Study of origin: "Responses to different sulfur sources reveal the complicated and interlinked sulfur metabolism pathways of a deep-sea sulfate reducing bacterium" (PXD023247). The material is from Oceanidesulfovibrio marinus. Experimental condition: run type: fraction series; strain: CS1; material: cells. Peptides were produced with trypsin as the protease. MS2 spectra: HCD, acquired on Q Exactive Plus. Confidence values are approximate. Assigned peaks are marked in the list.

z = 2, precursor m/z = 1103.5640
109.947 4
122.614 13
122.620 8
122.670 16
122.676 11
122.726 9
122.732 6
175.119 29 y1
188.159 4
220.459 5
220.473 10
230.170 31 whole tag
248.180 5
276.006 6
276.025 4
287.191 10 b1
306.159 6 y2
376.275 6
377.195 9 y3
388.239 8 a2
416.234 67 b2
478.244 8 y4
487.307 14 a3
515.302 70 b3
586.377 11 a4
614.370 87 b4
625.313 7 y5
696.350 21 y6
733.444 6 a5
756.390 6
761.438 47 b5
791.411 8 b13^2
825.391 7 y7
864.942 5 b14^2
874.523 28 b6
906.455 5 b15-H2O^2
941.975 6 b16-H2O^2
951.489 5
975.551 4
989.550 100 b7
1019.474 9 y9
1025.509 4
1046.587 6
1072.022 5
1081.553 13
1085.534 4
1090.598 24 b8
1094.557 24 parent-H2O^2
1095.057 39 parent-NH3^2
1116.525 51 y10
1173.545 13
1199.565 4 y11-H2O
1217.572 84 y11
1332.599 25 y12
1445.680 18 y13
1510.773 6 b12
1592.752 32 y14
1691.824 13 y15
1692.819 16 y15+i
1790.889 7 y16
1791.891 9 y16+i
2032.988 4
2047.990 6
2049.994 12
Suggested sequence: [TMT6plex]-GEVVFLDTPGHEAFTAMR (confident, 99%)
Mods: a TMT 6/10/11-plex tag on the N-terminus | Formula: C96[13C]4H153N24[15N]O29S | Precursor mass error: +2.0 ppm | Intensity explained: 83% | Bond coverage: 16 of 17 | Measured neutral mass: 2205.113 Da